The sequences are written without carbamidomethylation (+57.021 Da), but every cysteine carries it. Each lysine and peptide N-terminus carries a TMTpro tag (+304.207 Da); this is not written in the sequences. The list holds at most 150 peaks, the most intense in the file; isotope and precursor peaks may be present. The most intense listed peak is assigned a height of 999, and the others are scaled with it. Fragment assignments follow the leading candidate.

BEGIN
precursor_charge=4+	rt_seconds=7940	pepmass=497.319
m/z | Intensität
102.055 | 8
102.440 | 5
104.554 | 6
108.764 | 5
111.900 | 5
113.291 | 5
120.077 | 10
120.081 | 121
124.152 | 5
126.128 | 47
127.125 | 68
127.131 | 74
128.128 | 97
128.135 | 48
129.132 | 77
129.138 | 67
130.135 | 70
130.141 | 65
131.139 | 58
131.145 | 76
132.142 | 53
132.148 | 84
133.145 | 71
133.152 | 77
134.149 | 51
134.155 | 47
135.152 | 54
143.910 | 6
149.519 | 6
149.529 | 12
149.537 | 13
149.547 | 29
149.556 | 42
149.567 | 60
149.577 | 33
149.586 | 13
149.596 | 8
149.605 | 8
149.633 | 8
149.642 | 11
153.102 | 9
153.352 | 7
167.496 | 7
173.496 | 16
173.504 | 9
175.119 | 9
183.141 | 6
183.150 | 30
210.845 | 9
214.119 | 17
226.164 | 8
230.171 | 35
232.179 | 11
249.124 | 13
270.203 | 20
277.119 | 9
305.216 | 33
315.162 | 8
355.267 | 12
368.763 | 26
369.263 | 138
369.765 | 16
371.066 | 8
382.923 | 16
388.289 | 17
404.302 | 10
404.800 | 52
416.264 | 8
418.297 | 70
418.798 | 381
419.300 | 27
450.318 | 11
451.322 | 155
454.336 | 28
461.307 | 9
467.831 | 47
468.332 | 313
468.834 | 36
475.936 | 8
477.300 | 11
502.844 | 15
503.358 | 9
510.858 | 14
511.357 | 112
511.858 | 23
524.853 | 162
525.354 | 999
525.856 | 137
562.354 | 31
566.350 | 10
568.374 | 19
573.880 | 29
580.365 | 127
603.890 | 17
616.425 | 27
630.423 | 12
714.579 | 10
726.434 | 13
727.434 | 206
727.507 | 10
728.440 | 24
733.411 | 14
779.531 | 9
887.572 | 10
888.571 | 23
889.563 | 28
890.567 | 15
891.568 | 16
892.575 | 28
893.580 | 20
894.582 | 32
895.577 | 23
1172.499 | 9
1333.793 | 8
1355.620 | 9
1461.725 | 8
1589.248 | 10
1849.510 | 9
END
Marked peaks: 451.322 y1, 226.164 y1(2+), 580.365 y2, 727.434 y3, 369.263 b1(2+), 418.798 b2(2+), 468.332 b3(2+), 525.354 b4(2+), 573.880 b5(2+), 630.423 b6(2+), 562.354 y2-18, 214.119 internal VN, 249.124 internal FE-28, 277.119 internal FE, 102.055 imm. E, 120.081 imm. F, 305.216 whole tag, 126.128 reporter ion, 127.125 reporter ion, 127.131 reporter ion, 128.128 reporter ion, 128.135 reporter ion, 129.132 reporter ion, 129.138 reporter ion, 130.135 reporter ion, 130.141 reporter ion, 131.139 reporter ion, 131.145 reporter ion, 132.142 reporter ion, 132.148 reporter ion, 133.145 reporter ion, 133.152 reporter ion, 134.149 reporter ion, 134.155 reporter ion, 135.152 reporter ion, 369.765 b1(2+) M+1, 419.300 b2(2+) M+1, 468.834 b3(2+) M+1, 525.856 b4(2+) M+1, 728.440 y3 M+1
Call: KVVNPLFEK
Posterior probability: 0.99
PTMs: only the fixed ones; Elemental formula: C75[13C]21H159N15[15N]6O22; Calculated monoisotopic mass: 1985.2495 Da; Bonds covered: 8 of 8; Measured neutral mass: 1985.247 Da; Order not shown by the fragments: none

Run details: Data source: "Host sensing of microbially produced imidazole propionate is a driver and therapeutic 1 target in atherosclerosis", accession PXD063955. The sample comes from Mus musculus. The protease used was trypsin. The instrument was Orbitrap Fusion, and the fragmentation method was HCD.